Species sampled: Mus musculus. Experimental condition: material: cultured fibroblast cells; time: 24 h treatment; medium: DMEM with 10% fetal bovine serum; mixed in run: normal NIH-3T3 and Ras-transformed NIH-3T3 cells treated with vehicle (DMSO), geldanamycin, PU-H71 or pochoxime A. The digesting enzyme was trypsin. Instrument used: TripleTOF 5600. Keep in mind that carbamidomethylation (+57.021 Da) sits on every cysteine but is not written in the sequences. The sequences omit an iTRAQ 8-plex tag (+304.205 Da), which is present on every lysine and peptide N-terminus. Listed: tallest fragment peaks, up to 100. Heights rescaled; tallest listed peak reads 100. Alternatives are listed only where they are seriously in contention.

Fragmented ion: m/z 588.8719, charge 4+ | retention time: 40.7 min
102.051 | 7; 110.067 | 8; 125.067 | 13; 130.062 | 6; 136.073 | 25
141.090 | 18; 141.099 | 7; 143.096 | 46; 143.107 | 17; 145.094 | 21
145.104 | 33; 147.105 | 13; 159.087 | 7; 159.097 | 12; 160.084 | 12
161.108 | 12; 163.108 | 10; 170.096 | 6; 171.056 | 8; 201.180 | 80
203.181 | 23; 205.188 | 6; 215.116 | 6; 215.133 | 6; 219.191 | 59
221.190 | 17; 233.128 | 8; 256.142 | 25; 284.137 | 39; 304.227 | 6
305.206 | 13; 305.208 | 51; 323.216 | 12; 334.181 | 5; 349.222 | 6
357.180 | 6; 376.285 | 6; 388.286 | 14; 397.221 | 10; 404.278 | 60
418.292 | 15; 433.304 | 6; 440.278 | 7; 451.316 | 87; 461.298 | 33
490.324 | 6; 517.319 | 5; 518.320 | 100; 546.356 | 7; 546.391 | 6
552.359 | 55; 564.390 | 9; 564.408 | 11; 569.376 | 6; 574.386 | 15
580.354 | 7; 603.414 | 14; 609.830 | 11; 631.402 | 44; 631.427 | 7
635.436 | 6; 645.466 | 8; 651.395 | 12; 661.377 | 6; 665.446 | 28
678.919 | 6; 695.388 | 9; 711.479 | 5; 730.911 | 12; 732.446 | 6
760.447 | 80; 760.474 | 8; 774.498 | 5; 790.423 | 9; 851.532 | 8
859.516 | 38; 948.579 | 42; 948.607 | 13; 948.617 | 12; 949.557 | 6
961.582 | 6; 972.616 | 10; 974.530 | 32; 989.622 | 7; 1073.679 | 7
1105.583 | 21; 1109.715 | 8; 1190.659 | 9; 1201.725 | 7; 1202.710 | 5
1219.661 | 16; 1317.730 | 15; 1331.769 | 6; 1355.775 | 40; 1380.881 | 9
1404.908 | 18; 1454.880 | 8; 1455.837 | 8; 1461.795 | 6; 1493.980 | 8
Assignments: 518.320: b2 | 451.316: y1 | 760.447: b4 | 404.278: b1 | 552.359: y2 | 631.402: b3 | 948.579: y5 | 859.516: b5 | 665.446: y3 | 1404.908: b7 | 603.414: a3 | 972.616: b6 | 397.221: int. PWI | 1380.881: y6 | 851.532: y4 | 1493.980: y7 | 490.324: a2 | 433.304: y1-18 | 376.285: a1 | 774.498: int. EVIK
ID: VNLEVIKPWITK 99%
Mods: only the fixed ones; Molecular formula: C90[13C]21H186N25[15N]3O26; Monoisotopic mass: 2351.4709 Da; Error: -5.3 ppm; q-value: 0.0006; Protein: Serine/arginine repetitive matrix protein 1 (Srrm1, Q52KI8); Protein positions: 43-54; Neutral mass: 2351.458 Da; Order taken from the database: none